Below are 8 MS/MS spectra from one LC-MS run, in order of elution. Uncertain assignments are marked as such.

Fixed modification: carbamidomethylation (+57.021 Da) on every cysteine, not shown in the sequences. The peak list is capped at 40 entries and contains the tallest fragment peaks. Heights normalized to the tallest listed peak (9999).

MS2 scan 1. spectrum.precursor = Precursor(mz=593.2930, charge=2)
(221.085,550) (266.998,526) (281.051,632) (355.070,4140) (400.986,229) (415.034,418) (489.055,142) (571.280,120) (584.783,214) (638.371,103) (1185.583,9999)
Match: TREEVQHMR
Conf.: about even
Neutral mass: 1184.571 Da
Peaks accounted for:
(221.085,550)(n/a) (266.998,526)(n/a) (281.051,632)(n/a) (355.070,4140)(n/a) (400.986,229)(n/a) (415.034,418)(n/a) (489.055,142)(n/a) (571.280,120)(y4) (584.783,214)(p-NH3^2) (638.371,103)(n/a) (1185.583,9999)(p)

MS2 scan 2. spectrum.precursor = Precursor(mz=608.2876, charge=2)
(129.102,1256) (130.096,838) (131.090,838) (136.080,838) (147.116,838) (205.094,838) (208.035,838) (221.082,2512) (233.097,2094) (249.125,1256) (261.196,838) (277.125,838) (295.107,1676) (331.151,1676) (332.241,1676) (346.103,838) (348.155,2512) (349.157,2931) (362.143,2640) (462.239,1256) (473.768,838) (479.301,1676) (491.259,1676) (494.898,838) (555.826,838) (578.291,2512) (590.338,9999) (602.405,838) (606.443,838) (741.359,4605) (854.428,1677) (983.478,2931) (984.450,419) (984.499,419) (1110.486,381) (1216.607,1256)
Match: TMEIYSNTTR
Conf.: almost certain
Neutral mass: 1214.561 Da
Peaks accounted for:
(129.102,1256)(n/a) (130.096,838)(n/a) (131.090,838)(n/a) (136.080,838)(n/a) (147.116,838)(n/a) (205.094,838)(n/a) (208.035,838)(n/a) (221.082,2512)(n/a) (233.097,2094)(b2) (249.125,1256)(n/a) (261.196,838)(n/a) (277.125,838)(n/a) (295.107,1676)(n/a) (331.151,1676)(n/a) (332.241,1676)(n/a) (346.103,838)(n/a) (348.155,2512)(n/a) (349.157,2931)(n/a) (362.143,2640)(b3) (462.239,1256)(n/a) (473.768,838)(n/a) (479.301,1676)(n/a) (491.259,1676)(y4) (494.898,838)(n/a) (555.826,838)(n/a) (578.291,2512)(y5) (590.338,9999)(n/a) (602.405,838)(n/a) (606.443,838)(n/a) (741.359,4605)(y6) (854.428,1677)(y7) (983.478,2931)(y8) (984.450,419)(n/a) (984.499,419)(n/a) (1110.486,381)(n/a) (1216.607,1256)(n/a)

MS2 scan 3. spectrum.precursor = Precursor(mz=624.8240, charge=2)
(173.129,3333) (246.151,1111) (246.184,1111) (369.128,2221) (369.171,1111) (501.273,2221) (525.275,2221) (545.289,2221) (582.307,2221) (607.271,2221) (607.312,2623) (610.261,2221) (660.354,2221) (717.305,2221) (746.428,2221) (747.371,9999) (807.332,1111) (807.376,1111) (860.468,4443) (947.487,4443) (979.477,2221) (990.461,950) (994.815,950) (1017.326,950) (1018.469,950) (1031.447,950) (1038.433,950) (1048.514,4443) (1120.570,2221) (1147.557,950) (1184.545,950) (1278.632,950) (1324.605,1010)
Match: LSTSISDAEVAR
Conf.: highly likely
Neutral mass: 1247.633 Da
Peaks accounted for:
(173.129,3333)(a2) (246.151,1111)(y2) (246.184,1111)(n/a) (369.128,2221)(n/a) (369.171,1111)(n/a) (501.273,2221)(n/a) (525.275,2221)(n/a) (545.289,2221)(n/a) (582.307,2221)(n/a) (607.271,2221)(n/a) (607.312,2623)(n/a) (610.261,2221)(n/a) (660.354,2221)(n/a) (717.305,2221)(n/a) (746.428,2221)(n/a) (747.371,9999)(y7) (807.332,1111)(n/a) (807.376,1111)(n/a) (860.468,4443)(n/a) (947.487,4443)(y9) (979.477,2221)(n/a) (990.461,950)(n/a) (994.815,950)(n/a) (1017.326,950)(n/a) (1018.469,950)(n/a) (1031.447,950)(n/a) (1038.433,950)(n/a) (1048.514,4443)(y10) (1120.570,2221)(n/a) (1147.557,950)(n/a) (1184.545,950)(n/a) (1278.632,950)(n/a) (1324.605,1010)(n/a)

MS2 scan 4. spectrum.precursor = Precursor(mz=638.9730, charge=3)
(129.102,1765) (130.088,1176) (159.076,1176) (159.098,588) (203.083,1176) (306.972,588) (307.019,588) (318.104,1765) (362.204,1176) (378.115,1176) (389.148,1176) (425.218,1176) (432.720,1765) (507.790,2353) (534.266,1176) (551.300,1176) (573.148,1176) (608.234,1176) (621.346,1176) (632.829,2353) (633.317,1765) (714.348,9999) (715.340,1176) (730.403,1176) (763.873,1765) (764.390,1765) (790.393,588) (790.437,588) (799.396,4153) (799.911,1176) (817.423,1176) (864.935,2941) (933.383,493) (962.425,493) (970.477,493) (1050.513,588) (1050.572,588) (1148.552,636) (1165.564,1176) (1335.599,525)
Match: GEMAVYVVSDGSERPYR
Conf.: highly likely
Neutral mass: 1913.897 Da
Peaks accounted for:
(129.102,1765)(n/a) (130.088,1176)(n/a) (159.076,1176)(a2) (159.098,588)(n/a) (203.083,1176)(int(MA)) (306.972,588)(n/a) (307.019,588)(n/a) (318.104,1765)(n/a) (362.204,1176)(int(VYV)) (378.115,1176)(n/a) (389.148,1176)(b4) (425.218,1176)(n/a) (432.720,1765)(y7^2) (507.790,2353)(n/a) (534.266,1176)(n/a) (551.300,1176)(n/a) (573.148,1176)(n/a) (608.234,1176)(n/a) (621.346,1176)(n/a) (632.829,2353)(y11^2) (633.317,1765)(n/a) (714.348,9999)(y12^2) (715.340,1176)(n/a) (730.403,1176)(n/a) (763.873,1765)(y13^2) (764.390,1765)(n/a) (790.393,588)(y6-NH3) (790.437,588)(n/a) (799.396,4153)(y14^2) (799.911,1176)(n/a) (817.423,1176)(n/a) (864.935,2941)(y15^2) (933.383,493)(n/a) (962.425,493)(y8-NH3) (970.477,493)(n/a) (1050.513,588)(n/a) (1050.572,588)(n/a) (1148.552,636)(y10-NH3) (1165.564,1176)(y10) (1335.599,525)(n/a)

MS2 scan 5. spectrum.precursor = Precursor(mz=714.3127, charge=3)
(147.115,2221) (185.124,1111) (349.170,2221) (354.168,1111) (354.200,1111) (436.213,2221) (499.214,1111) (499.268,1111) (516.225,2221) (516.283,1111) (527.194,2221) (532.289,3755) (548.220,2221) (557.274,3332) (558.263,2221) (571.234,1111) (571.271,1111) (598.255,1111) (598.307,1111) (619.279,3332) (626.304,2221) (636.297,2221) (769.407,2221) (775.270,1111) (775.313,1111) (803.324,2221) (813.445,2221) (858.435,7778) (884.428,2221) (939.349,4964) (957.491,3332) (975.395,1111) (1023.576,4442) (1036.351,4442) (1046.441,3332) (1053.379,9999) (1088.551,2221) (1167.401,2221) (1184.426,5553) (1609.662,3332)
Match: M[+15.9949]SLALPTGAVMNCCDNSGAR
Conf.: highly likely
Neutral mass: 2139.916 Da
Peaks accounted for:
(147.115,2221)(n/a) (185.124,1111)(n/a) (349.170,2221)(n/a) (354.168,1111)(n/a) (354.200,1111)(n/a) (436.213,2221)(n/a) (499.214,1111)(n/a) (499.268,1111)(n/a) (516.225,2221)(n/a) (516.283,1111)(n/a) (527.194,2221)(y9^2) (532.289,3755)(b5) (548.220,2221)(n/a) (557.274,3332)(int(PTGAVM)) (558.263,2221)(n/a) (571.234,1111)(n/a) (571.271,1111)(n/a) (598.255,1111)(n/a) (598.307,1111)(n/a) (619.279,3332)(y6) (626.304,2221)(n/a) (636.297,2221)(n/a) (769.407,2221)(n/a) (775.270,1111)(n/a) (775.313,1111)(n/a) (803.324,2221)(n/a) (813.445,2221)(n/a) (858.435,7778)(b9) (884.428,2221)(n/a) (939.349,4964)(y8) (957.491,3332)(b10) (975.395,1111)(n/a) (1023.576,4442)(n/a) (1036.351,4442)(y9-NH3) (1046.441,3332)(n/a) (1053.379,9999)(y9) (1088.551,2221)(b11) (1167.401,2221)(y10-NH3) (1184.426,5553)(y10) (1609.662,3332)(y15)

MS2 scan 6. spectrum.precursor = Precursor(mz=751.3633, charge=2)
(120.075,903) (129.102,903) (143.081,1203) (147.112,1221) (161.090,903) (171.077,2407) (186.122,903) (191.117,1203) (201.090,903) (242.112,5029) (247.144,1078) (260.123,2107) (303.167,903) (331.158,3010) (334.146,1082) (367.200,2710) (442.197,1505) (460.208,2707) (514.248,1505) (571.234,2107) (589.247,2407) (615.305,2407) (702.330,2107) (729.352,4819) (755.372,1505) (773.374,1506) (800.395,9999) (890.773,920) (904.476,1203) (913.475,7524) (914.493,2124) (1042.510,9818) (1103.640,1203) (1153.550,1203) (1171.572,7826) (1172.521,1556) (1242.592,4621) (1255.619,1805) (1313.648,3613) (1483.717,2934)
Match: STAAEELANTFGYK
Conf.: almost certain
Neutral mass: 1500.712 Da
Peaks accounted for:
(120.075,903)(n/a) (129.102,903)(y1-H2O) (143.081,1203)(int(AA)) (147.112,1221)(y1) (161.090,903)(a2) (171.077,2407)(b2-H2O) (186.122,903)(n/a) (191.117,1203)(n/a) (201.090,903)(n/a) (242.112,5029)(b3-H2O) (247.144,1078)(n/a) (260.123,2107)(b3) (303.167,903)(a4) (331.158,3010)(b4) (334.146,1082)(n/a) (367.200,2710)(y3) (442.197,1505)(b5-H2O) (460.208,2707)(b5) (514.248,1505)(n/a) (571.234,2107)(b6-H2O) (589.247,2407)(b6) (615.305,2407)(y5) (702.330,2107)(b7) (729.352,4819)(y6) (755.372,1505)(b8-H2O) (773.374,1506)(b8) (800.395,9999)(y7) (890.773,920)(n/a) (904.476,1203)(n/a) (913.475,7524)(y8) (914.493,2124)(n/a) (1042.510,9818)(y9) (1103.640,1203)(n/a) (1153.550,1203)(y10-H2O) (1171.572,7826)(y10) (1172.521,1556)(n/a) (1242.592,4621)(y11) (1255.619,1805)(n/a) (1313.648,3613)(y12) (1483.717,2934)(n/a)

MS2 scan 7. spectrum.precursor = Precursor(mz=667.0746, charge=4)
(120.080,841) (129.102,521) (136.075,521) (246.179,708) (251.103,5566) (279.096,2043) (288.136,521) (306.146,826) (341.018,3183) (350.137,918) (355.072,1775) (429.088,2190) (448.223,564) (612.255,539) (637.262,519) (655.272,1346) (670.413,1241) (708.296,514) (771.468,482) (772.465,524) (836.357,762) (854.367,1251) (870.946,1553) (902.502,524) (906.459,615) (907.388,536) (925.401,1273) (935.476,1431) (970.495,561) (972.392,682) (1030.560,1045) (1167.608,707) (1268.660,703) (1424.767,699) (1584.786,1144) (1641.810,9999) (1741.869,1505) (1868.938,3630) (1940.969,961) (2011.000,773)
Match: DYASFAAAGAVGCGVTHGAMTPIDVVK
Conf.: almost certain
Neutral mass: 2664.269 Da
Peaks accounted for:
(120.080,841)(imm(F)) (129.102,521)(y1-H2O) (136.075,521)(imm(Y)) (246.179,708)(y2) (251.103,5566)(a2) (279.096,2043)(b2) (288.136,521)(int(ASF-H2O)) (306.146,826)(int(ASF)) (341.018,3183)(n/a) (350.137,918)(b3) (355.072,1775)(n/a) (429.088,2190)(n/a) (448.223,564)(n/a) (612.255,539)(n/a) (637.262,519)(b6-H2O) (655.272,1346)(b6) (670.413,1241)(y6) (708.296,514)(b7-H2O) (771.468,482)(y7) (772.465,524)(n/a) (836.357,762)(b9-H2O) (854.367,1251)(b9) (870.946,1553)(y17^2) (902.502,524)(y8) (906.459,615)(y18^2) (907.388,536)(b10-H2O) (925.401,1273)(b10) (935.476,1431)(n/a) (970.495,561)(y20^2) (972.392,682)(n/a) (1030.560,1045)(y10) (1167.608,707)(y11) (1268.660,703)(y12) (1424.767,699)(y14) (1584.786,1144)(y15) (1641.810,9999)(y16) (1741.869,1505)(n/a) (1868.938,3630)(y19) (1940.969,961)(n/a) (2011.000,773)(y21)

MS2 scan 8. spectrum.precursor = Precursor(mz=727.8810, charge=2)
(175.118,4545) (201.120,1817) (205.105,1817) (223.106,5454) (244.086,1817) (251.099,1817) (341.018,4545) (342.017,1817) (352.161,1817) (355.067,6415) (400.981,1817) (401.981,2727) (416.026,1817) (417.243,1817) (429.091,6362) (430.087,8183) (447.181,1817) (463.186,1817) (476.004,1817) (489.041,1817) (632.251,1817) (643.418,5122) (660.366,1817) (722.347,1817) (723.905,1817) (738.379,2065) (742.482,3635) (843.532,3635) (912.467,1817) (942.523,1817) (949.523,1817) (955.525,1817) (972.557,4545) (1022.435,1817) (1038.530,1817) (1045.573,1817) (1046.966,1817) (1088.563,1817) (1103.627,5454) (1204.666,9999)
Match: SYTMETVLLELR
Conf.: almost certain
Neutral mass: 1453.747 Da
Peaks accounted for:
(175.118,4545)(y1) (201.120,1817)(n/a) (205.105,1817)(n/a) (223.106,5454)(a2) (244.086,1817)(n/a) (251.099,1817)(b2) (341.018,4545)(n/a) (342.017,1817)(n/a) (352.161,1817)(n/a) (355.067,6415)(n/a) (400.981,1817)(n/a) (401.981,2727)(n/a) (416.026,1817)(n/a) (417.243,1817)(y3) (429.091,6362)(n/a) (430.087,8183)(n/a) (447.181,1817)(n/a) (463.186,1817)(int(TMET)) (476.004,1817)(n/a) (489.041,1817)(n/a) (632.251,1817)(n/a) (643.418,5122)(y5) (660.366,1817)(n/a) (722.347,1817)(n/a) (723.905,1817)(n/a) (738.379,2065)(n/a) (742.482,3635)(y6) (843.532,3635)(y7) (912.467,1817)(n/a) (942.523,1817)(n/a) (949.523,1817)(n/a) (955.525,1817)(n/a) (972.557,4545)(y8) (1022.435,1817)(n/a) (1038.530,1817)(b9) (1045.573,1817)(n/a) (1046.966,1817)(n/a) (1088.563,1817)(n/a) (1103.627,5454)(y9) (1204.666,9999)(y10)

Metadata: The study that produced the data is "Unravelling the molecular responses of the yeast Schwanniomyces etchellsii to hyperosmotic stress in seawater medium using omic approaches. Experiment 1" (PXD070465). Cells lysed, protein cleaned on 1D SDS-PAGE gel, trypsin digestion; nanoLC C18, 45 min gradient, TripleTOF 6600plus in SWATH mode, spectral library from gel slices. Sample conditions: organism: Schwanniomyces etchellsii; strain: CECT 11406; material: yeast cells. Protein digestion was performed with trypsin. Spectra from TripleTOF 6600+.